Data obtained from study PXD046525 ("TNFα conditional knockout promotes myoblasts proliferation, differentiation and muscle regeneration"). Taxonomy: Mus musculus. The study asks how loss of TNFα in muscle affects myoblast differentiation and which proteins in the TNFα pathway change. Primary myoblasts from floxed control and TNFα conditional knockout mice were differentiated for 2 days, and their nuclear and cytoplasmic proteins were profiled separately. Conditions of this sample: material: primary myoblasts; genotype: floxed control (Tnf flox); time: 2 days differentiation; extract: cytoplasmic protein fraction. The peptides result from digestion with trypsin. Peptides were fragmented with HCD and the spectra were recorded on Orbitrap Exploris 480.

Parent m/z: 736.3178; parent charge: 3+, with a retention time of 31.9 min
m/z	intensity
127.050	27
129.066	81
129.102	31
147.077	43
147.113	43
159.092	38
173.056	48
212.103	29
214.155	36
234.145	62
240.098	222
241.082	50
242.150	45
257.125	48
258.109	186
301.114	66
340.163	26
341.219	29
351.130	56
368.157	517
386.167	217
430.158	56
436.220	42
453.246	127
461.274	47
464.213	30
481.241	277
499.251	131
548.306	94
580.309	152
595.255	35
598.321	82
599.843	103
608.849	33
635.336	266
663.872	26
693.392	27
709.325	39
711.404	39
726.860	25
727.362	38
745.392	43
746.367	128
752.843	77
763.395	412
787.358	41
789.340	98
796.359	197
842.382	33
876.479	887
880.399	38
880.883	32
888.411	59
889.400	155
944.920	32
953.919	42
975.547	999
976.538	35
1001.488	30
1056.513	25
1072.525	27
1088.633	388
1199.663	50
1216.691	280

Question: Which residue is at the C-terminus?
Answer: Serine [S].

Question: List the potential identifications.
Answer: GDQEWSSETDALVGHHQSHS [confident, 99%]

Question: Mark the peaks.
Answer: y(5)+ at 595.255; y(7)+ at 789.340; y(8)+ at 888.411; y(9)+ at 1001.488; y(10)+ at 1072.525; y(13)++ at 709.325; y(14)++ at 752.843; y(15)++ at 796.359; y(16)++ at 889.400; y(17)++ at 953.919; b(2)+ at 173.056; b(3)+ at 301.114; b(4)+ at 430.158; y(7)-H2O++ at 386.167; y(15)-H2O++ at 787.358; y(16)-H2O++ at 880.399; y(16)-NH3++ at 880.883; y(17)-H2O++ at 944.920; imm W at 159.092

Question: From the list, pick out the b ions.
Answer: b2, b3 and b4.

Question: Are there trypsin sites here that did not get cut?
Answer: Count: 0.

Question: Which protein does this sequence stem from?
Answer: Transmembrane protein 179B (Tmem179b, Q9CY24), residues 200 to 219.